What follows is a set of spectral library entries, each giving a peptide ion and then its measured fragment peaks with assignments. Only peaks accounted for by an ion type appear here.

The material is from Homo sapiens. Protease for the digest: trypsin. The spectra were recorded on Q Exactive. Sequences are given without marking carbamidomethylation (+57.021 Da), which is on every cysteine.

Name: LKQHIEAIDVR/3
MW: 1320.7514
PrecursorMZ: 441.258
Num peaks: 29
101.071 6 Imm-Q
102.055 8 Imm-E
110.072 19 Imm-H
112.087 3 Imm-R-NH3
158.092 5 y1-NH3
175.119 28 y1
254.154 4 b4(2+)
257.161 4 y2-NH3
274.187 100 y2
375.219 6 b6(2+)
379.207 5 internal QHI
389.213 8 y3
394.218 4 internal KQH
410.733 2 b7(2+)
476.763 7 y8(2+)
479.308 4 a4
490.275 2 b4-NH3
502.299 6 y4
507.304 13 b4
531.789 6 y9-H2O(2+)
532.284 7 y9-NH3(2+)
573.336 20 y5
604.839 6 y10(2+)
684.363 2 y6-H2O
685.356 2 y6-NH3
702.378 23 y6
815.460 14 y7
935.492 4 y8-NH3
952.507 6 y8
Probability: 99%